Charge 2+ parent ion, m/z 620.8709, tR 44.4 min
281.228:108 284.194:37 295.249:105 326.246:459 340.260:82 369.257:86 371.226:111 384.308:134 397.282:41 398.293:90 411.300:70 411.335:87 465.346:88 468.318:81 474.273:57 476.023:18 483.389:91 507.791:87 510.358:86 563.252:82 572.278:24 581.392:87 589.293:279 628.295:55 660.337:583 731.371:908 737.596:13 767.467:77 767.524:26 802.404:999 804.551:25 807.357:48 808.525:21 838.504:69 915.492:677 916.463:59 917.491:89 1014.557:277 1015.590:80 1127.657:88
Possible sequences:
* LLVLAAADALDR | near certain
Modifications: none; Chemical formula: C55H97N15O17; Precursor error: +6.9 ppm; Bond coverage: 9 of 11; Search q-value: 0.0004; Residues the ladder does not order: L10-R12
Annotation:
326.25,b3
397.28,int(LVLA)
474.27,y4
507.79,y10 2+
510.36,b5
572.28,y5-NH3
581.39,b6
589.29,y5
660.34,y6
731.37,y7
767.47,b8
802.40,y8
838.50,b9
915.49,y9
1014.56,y10
1127.66,y11

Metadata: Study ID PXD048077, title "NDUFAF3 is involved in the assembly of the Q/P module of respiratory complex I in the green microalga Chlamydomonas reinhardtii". Sample source (organism): Chlamydomonas reinhardtii. Recorded for this sample: material: purified mitochondria; extract: immunoprecipitation eluate. Digestion: trypsin. Mass spectrometer: Q Exactive.